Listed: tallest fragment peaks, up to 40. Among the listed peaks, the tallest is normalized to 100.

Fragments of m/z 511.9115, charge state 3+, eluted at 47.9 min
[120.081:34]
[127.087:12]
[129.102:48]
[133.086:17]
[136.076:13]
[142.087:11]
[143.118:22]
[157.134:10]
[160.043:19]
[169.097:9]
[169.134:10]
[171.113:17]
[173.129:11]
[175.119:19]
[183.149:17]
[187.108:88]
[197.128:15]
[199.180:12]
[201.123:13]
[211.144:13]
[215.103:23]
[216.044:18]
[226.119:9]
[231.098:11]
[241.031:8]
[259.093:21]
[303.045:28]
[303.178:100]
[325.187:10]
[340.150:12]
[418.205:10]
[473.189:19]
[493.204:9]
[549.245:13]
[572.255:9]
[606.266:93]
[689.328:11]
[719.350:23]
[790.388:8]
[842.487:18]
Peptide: DVEEVATAIGMDQR (confidence 99%)
PTMs: none
Chemical formula: C62H104N18O25S
Matched intensity: 55%
Backbone bonds with an ion: 10 of 13
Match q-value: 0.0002
Measured neutral mass: 1532.713 Da
Marked peaks: internal VA-CO = 143.118; internal VA = 171.113; y1 = 175.119; a2 = 187.108; b2 = 215.103; internal EE-CO = 231.098; internal EE = 259.093; y2 = 303.178; y3 = 418.205; b4 = 473.189; y4 = 549.245; b5 = 572.255; y5 = 606.266; y6 = 719.350; y7 = 790.388

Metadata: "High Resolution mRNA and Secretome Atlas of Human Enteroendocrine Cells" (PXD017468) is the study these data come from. The sample under study is from Homo sapiens. Conditions of this sample: material: organoid conditioned medium; treatment: forskolin; dose: 10 µM; time: 24 h secretion after 5 days differentiation; extract: 10 kDa filtrate, endogenous peptides. Digestion of the proteins employed trypsin. The mass spectrometer used was Q Exactive HF, with HCD as the fragmentation method.